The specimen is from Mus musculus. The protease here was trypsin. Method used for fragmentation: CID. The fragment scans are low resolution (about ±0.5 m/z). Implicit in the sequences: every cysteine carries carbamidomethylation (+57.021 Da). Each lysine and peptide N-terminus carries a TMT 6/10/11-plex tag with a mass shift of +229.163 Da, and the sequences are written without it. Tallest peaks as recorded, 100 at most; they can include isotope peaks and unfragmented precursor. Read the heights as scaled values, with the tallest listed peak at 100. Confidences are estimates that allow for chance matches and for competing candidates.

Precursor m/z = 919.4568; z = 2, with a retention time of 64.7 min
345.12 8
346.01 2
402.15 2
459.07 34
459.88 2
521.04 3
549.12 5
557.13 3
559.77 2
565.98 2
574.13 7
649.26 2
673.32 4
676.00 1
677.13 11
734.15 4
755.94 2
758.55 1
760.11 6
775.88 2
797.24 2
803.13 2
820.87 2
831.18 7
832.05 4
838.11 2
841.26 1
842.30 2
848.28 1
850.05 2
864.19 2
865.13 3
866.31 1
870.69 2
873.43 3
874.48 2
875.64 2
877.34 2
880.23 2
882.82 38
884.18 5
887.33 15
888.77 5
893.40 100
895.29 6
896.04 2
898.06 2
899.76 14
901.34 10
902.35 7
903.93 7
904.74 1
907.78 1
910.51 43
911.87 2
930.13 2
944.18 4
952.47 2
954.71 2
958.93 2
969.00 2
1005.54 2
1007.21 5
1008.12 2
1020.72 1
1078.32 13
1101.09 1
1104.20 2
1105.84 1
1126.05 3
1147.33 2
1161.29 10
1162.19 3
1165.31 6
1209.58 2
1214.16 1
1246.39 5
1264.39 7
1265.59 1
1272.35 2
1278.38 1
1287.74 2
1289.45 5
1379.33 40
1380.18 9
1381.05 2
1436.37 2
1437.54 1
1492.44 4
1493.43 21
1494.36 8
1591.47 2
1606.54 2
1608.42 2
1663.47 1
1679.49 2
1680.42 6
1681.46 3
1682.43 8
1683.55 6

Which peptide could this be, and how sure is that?
DGFQGCLASVDLNGR 99%

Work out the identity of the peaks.
345.12 -> b1 | 402.15 -> b2 | 459.07 -> y4 | 459.88 -> y4 iso1 | 521.04 -> a3 | 549.12 -> b3 | 557.13 -> y5-NH3 | 574.13 -> y5 | 677.13 -> b4 | 734.15 -> b5 | 760.11 -> y7 | 831.18 -> y8 | 832.05 -> y8 iso1 | 910.51 -> precursor-H2O^2+ | 944.18 -> y9 | 1007.21 -> b7 | 1008.12 -> b7 iso1 | 1078.32 -> b8 | 1147.33 -> b9-H2O | 1161.29 -> y11 | 1162.19 -> y11 iso1 | 1165.31 -> b9 | 1246.39 -> b10-H2O | 1264.39 -> b10 | 1265.59 -> b10 iso1 | 1289.45 -> y12 | 1379.33 -> b11 | 1380.18 -> b11 iso1 | 1436.37 -> y13 | 1437.54 -> y13 iso1 | 1492.44 -> b12 | 1493.43 -> y14 | 1494.36 -> y14 iso1 | 1606.54 -> b13

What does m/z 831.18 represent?
The ion observed at m/z 831.18 is y8. It represents the last 8 residues (ASVDLNGR), charge 1+.

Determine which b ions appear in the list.
b1, b2, b3, b4, b5, b7, b8, b9, b10, b11, b12 and b13.